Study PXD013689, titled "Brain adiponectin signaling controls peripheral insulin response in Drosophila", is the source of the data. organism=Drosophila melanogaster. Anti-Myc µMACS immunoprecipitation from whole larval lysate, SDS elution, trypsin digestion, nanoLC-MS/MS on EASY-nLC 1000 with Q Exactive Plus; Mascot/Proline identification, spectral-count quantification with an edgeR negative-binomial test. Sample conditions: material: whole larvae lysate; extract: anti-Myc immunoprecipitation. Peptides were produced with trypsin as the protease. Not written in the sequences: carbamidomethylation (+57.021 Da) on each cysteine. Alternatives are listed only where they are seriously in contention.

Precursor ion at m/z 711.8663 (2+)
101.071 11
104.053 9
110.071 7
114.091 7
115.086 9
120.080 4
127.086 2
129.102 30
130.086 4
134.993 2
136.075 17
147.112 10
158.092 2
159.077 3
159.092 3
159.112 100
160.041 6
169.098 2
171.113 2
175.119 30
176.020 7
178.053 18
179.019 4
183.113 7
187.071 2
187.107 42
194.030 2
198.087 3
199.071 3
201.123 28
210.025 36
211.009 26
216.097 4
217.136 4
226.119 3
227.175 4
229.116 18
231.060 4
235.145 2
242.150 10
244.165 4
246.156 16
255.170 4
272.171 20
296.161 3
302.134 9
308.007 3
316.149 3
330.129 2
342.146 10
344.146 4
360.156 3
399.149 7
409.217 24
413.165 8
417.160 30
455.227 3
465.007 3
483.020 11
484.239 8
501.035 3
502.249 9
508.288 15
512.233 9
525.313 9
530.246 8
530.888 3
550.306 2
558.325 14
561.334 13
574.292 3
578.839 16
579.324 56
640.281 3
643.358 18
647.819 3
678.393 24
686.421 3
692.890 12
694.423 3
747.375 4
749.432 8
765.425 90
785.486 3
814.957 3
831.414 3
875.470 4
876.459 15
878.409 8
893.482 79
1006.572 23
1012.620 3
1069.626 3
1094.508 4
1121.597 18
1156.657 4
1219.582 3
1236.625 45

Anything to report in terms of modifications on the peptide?
No, there is none to report.

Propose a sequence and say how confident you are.
SVDDLQSVAVYAR - 99%

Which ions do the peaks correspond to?
imm Q = 101.071; imm Y = 136.075; y1-NH3+ = 158.092; a2+ = 159.112; b2-H2O+ = 169.098; int(VA) = 171.113; y1+ = 175.119; b2+ = 187.107; int(QS-H2O) = 198.087; int(DL-CO) = 201.123; int(QS) = 216.097; int(DL) = 229.116; int(DD) = 231.060; int(LQ) = 242.150; y2+ = 246.156; b3+ = 302.134; int(VDD) = 330.129; int(DDL) = 344.146; b4-H2O+ = 399.149; y3+ = 409.217; b4+ = 417.160; a5+ = 502.249; y4+ = 508.288; b5-H2O+ = 512.233; b5+ = 530.246; y5+ = 579.324; y6+ = 678.393; y7+ = 765.425; y8-H2O+ = 875.470; y8-NH3+ = 876.459; y8+ = 893.482; y9+ = 1006.572; y10+ = 1121.597; y11-NH3+ = 1219.582; y11+ = 1236.625

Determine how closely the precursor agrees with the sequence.
The m/z calculates to 711.8648, so the error is +2.1 ppm.